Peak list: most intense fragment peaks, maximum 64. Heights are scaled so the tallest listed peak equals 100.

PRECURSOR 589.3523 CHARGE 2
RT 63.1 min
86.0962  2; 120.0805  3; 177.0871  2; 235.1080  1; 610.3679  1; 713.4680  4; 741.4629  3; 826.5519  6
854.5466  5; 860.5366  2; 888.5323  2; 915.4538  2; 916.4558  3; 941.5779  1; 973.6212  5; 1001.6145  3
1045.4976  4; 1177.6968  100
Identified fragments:
177.0871 → y(2) +SA
741.4629 → b(6)
854.5466 → b(7) +L
1001.6145 → b(8) +F
610.3679 → b(5)-H2O
713.4680 → a(6)
826.5519 → a(7)
973.6212 → a(8)
1177.6968 → parent
86.0962 → Imm-L/I
120.0805 → Imm-F
Ranking:
* RLKETLLFSA: fairly confident
Mods: none; Elemental formula: C54H92N14O15; Monoisotopic mass: 1176.6867 Da; Precursor error: +2.9 ppm; Share of listed intensity explained: 90%; Protein: SLIT and NTRK-like protein 3 (SLITRK3, O94933); Residues: 930-939; Protein's organism: Homo sapiens; Precursor neutral mass: 1176.690 Da

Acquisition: The origin of the sample is Homo sapiens. The sample: run type: fraction series; strain: SK-N-MC expressing HLA-A*02:01; material: cells; health: Ewing sarcoma; treatment: untreated; extract: HLA class I peptides (bb7.2 immunoprecipitation); fraction: 6. The peptides were measured without protease digestion. Acquisition instrument: Orbitrap Fusion.